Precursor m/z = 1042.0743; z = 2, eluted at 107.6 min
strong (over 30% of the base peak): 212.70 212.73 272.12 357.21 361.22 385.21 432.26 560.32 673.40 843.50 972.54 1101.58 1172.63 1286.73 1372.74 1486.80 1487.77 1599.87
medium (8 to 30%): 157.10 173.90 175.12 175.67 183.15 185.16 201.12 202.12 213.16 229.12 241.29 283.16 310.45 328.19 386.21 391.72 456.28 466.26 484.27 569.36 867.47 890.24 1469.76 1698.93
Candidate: GVDLVLNSLAEEK(+42.01)LQASVR (99%)
Molecular formula: C90H155N25O31; From protein: Fatty acid synthase (Fasn, P19096)
Peak identities:
157.10,b2+
175.12,y1+
185.16,int. LV-CO
201.12,int. SL
213.16,int. LV
229.12,int. DL
272.12,b3+
328.19,int. VDL
357.21,a4+
361.22,y3+
385.21,b4+
432.26,y4+
456.28,a5+
484.27,b5+
560.32,y5+
673.40,y6+
843.50,y7+
972.54,y8+
1101.58,y9+
1172.63,y10+
1372.74,y12+
1469.76,y13-NH3+
1486.80,y13+
1599.87,y14+
1698.93,y15+

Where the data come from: The sample was sourced from Mus musculus. Sample conditions: strain: 3T3-L1; material: differentiating adipocyte cells; extract: acetyl-lysine peptide immunoaffinity enrichment. Digestion enzyme: trypsin. Analysis was carried out on Q Exactive HF.